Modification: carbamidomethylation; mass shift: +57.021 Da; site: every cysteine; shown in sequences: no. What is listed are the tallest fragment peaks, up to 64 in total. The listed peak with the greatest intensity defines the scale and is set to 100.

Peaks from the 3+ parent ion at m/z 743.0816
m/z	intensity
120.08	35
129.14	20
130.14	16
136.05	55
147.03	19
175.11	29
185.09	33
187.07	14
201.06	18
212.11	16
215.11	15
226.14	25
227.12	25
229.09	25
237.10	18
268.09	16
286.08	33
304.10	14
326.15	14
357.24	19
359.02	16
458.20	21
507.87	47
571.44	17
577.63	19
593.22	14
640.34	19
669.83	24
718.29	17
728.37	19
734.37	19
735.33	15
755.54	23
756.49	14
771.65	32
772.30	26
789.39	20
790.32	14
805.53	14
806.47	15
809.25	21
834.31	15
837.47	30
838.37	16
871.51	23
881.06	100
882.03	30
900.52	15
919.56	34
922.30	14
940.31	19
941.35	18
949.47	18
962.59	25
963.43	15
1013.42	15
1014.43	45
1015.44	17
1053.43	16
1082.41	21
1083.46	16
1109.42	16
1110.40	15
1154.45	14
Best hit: IVTLGHIAYNMPQAFLTPIK, high
Calculated mass: 2226.2235 Da | Precursor error: -0.2 ppm | Intensity explained: 35% | Cleavages seen: 10 of 19 | Taxon: Drosophila melanogaster | Measured neutral mass: 2226.223 Da | Stretches of unproven order: I1-I7, Y9-N10, P12-Q13, P18-I19
What each peak is:
147.03  y1
357.24  y3
458.20  y4
571.44  y5
718.29  y6
789.39  y7
1014.43  y9
507.87  y9 2+
734.37  b7
805.53  b8
1082.41  b10
755.54  b14 2+
772.30  y7-NH3
185.09  a2
286.08  a3
120.08  imm F
136.05  imm Y
1015.44  y9 isotope
1083.46  b10 isotope

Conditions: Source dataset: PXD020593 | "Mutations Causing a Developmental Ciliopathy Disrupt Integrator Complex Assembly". Organisms in this study: Drosophila melanogaster and Homo sapiens. Sample conditions: strain: S2. Proteins were subjected to digestion with trypsin. Which instrument? Orbitrap Fusion. Fragment masses are of low resolution, good to about 0.5 m/z.